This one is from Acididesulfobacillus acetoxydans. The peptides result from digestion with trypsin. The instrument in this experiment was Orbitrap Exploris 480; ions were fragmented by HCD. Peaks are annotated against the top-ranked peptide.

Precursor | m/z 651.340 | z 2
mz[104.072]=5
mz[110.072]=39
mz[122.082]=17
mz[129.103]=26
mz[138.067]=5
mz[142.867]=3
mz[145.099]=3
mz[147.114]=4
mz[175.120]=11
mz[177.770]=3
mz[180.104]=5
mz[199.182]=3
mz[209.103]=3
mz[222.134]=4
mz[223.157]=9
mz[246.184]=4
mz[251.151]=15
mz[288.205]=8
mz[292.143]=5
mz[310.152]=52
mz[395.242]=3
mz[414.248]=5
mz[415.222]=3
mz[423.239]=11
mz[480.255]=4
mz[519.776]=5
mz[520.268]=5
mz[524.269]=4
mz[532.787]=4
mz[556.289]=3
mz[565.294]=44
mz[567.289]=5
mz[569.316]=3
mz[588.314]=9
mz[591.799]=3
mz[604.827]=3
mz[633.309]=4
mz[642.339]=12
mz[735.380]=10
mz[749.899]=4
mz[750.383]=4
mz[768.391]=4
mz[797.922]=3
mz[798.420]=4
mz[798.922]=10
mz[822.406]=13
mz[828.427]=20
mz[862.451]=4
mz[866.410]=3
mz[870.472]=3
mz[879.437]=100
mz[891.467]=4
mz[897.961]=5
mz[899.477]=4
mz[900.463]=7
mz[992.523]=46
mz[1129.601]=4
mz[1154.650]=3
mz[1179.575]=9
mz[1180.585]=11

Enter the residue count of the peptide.
The peptide has 13 residues.

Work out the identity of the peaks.
175.120 (y1), 414.248 (y4), 588.314 (y6), 735.380 (y7), 822.406 (y8), 879.437 (y9), 992.523 (y10), 565.294 (y11^2), 310.152 (b3), 423.239 (b4), 480.255 (b5), 567.289 (b6), 556.289 (y11-H2O^2), 591.799 (y12-H2O^2), 292.143 (b3-H2O), 145.099 (a2), 395.242 (a4), 642.339 (prec-H2O^2), 209.103 (int AH), 223.157 (int HL-CO), 251.151 (int HL), 110.072 (Imm-H)

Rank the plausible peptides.
* TAHLGSFSSPAAR | 99%